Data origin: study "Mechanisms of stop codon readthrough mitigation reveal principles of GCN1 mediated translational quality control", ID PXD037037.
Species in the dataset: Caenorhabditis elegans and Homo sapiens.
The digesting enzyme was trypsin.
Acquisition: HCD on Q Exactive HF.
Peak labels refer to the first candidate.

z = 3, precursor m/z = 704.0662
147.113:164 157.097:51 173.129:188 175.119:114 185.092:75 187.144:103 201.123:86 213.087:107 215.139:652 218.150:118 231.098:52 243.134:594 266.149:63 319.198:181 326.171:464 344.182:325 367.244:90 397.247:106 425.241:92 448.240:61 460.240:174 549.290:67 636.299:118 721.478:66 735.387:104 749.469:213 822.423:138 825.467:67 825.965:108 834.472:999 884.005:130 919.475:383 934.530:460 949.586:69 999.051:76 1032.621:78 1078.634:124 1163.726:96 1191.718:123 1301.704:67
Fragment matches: 147.113: y1, 157.097: internal PS-28, 185.092: internal PS, 201.123: y2-17, 213.087: internal ET-18, 215.139: a2, 218.150: y2, 231.098: internal ET, 243.134: b2, 319.198: y3, 326.171: b3-18, 344.182: b3, 367.244: internal PLR, 397.247: internal LPSV, 425.241: b4-18, 448.240: y4, 460.240: y9^2+, 549.290: y5, 735.387: y7, 822.423: y8, 825.467: y16-18^2+, 825.965: y16-17^2+, 834.472: y16^2+, 884.005: y17^2+, 919.475: y9, 934.530: y18^2+, 999.051: y19^2+, 1078.634: b10, 1191.718: b11, 1301.704: y13
Best hit: LETVPLRPTALPSVSTETAK (99%)
PTMs: none | Chemical formula: C93H160N24O31 | Calculated monoisotopic mass: 2109.1681 Da | Species: Caenorhabditis elegans